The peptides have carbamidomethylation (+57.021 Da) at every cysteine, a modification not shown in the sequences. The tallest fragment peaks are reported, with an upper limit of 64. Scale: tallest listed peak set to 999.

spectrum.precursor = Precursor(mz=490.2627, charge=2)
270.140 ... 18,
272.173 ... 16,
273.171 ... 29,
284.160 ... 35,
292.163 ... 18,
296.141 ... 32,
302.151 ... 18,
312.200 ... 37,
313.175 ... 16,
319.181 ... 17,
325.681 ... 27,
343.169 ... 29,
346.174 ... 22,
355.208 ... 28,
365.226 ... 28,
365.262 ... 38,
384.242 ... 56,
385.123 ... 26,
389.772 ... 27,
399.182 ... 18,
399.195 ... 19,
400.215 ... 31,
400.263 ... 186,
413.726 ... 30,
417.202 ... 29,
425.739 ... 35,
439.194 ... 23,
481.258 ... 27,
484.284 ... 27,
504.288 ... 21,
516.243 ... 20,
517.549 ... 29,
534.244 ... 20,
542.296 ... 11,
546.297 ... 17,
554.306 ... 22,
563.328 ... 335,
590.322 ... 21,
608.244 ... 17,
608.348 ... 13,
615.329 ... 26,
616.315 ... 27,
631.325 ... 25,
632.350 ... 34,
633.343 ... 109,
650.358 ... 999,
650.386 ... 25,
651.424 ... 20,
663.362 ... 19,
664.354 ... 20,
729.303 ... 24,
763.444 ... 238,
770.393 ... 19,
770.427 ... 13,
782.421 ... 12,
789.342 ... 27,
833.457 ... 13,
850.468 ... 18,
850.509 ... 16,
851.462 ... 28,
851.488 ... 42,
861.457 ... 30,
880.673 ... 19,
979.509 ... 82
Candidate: ESLSYKPR (confident, 99%)
Modified residues: none
Annotation: 272.173 [y2] | 292.163 [internal YK] | 325.681 [y5^2+] | 346.174 [b6-NH3^2+] | 399.182 [b4-H2O] | 400.263 [y3] | 417.202 [b4] | 425.739 [y7^2+] | 481.258 [parent-H2O^2+] | 546.297 [y4-NH3] | 563.328 [y4] | 632.350 [y5-H2O] | 633.343 [y5-NH3] | 650.358 [y5] | 763.444 [y6] | 833.457 [y7-NH3] | 850.468 [y7] | 979.509 [parent]

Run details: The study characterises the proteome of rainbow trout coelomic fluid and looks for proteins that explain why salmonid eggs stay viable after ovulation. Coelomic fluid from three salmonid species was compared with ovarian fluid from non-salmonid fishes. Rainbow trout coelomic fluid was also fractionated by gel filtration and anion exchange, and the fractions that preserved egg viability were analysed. The proteins were cleaved with trypsin. Instrument used: timsTOF Pro.